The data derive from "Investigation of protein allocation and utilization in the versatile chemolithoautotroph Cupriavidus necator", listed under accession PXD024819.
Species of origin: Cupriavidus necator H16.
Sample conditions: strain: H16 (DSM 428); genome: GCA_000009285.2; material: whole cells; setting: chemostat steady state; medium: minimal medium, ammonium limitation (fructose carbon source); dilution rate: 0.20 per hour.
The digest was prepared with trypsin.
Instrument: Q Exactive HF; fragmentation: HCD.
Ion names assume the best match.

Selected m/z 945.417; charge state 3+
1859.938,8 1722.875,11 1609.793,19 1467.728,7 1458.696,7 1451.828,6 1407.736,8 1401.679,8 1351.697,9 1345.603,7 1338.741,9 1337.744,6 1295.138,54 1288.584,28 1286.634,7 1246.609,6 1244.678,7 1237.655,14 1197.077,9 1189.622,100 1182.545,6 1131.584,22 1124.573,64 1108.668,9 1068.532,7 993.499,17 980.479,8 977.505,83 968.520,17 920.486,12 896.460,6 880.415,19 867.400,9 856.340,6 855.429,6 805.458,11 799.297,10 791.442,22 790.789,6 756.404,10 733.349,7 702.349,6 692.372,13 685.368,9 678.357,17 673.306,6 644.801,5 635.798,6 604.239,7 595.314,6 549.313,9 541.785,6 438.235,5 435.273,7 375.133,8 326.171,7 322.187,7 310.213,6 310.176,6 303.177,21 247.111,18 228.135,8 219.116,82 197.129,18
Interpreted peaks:
y2 +FR	322.187
y3 +L	435.273
y4 +N	549.313
y5 +E	678.357
y6 +L	791.442
y7 +E	920.486
y8 +G	977.505
y9 +F	1124.573
y10 +L	1237.655
y11 +N	1351.697
b14^2+	799.297
b14-NH3^2+	790.789
ID: TGN[+0.9840]M[+15.9949]N[+0.9840]FSHFGEENNLFGELENLFR (confidence 35%); or TGN[+0.9840]M[+15.9949]NFSHFGEEN[+0.9840]NLFGELENLFR (confidence 20%); or TGNM[+15.9949]N[+0.9840]FSHFGEEN[+0.9840]NLFGELENLFR (confidence 20%); or TGNM[+15.9949]NFSHFGEEN[+0.9840]N[+0.9840]LFGELENLFR (confidence 5%)